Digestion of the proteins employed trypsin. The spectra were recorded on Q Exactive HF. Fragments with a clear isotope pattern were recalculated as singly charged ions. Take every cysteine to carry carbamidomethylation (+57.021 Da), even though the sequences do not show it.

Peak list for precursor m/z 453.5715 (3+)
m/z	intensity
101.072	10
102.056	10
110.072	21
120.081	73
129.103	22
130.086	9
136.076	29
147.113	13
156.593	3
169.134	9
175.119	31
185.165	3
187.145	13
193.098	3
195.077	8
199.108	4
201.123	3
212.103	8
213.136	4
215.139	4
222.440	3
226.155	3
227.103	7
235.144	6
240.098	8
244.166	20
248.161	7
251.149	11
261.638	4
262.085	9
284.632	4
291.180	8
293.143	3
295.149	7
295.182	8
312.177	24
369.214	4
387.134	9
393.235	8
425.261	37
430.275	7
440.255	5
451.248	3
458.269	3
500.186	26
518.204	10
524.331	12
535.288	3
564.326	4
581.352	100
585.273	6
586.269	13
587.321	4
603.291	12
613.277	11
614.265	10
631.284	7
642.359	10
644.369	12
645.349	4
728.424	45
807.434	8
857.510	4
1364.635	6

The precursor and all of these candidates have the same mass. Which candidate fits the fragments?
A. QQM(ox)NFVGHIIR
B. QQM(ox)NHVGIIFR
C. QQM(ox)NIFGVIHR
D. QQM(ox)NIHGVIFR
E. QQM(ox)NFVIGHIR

C
Totals of matched b and y ions: 2 for A, 2 for B, 11 for C, 4 for D and 4 for E.

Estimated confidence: confident
Peak labels: 175.119: y1; 312.177: y2; 156.593: y2++; 425.261: y3; 213.136: y3++; 524.331: y4; 581.352: y5; 291.180: y5++; 728.424: y6; 518.204: b4; 631.284: b5; 295.149: y2-NH3; 564.326: y5-NH3; 240.098: b2-NH3; 387.134: b3-NH3; 500.186: b4-H2O; 613.277: b5-H2O; 614.265: b5-NH3; 101.072: a1; 603.291: a5; 251.149: internal-IH; 262.085: internal-M(ox)N; 110.072: immonium H; 120.081: immonium F